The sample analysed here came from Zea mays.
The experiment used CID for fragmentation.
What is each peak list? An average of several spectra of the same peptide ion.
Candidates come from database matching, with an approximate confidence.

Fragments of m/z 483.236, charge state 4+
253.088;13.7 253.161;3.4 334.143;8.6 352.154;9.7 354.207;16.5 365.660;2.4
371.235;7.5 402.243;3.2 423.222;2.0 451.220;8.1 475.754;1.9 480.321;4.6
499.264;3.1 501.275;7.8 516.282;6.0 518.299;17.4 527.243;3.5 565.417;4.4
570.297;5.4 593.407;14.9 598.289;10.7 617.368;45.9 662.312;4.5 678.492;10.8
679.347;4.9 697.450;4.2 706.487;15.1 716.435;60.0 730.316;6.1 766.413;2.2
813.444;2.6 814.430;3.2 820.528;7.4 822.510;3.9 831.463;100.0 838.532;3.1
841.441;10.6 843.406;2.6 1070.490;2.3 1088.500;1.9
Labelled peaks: y4 402.243, y5 516.282, y6 679.347, y17³⁺ 598.289, b7 730.316, b7²⁺ 365.660, b8 843.406, b11 1088.500, y5-NH3 499.264, y6-NH3 662.312, b11-H2O 1070.490
First choice: HPSHAAELTSGYYNLGGR
Confidence: 0.90
PTMs: none | Elemental formula: C84H124N26O27 | Calculated mass: 1928.9129 Da | Share of listed intensity explained: 11% | Cleavages seen: 7 of 17 | Stretches of unproven order: P2-E7, T9-G11, L15-R18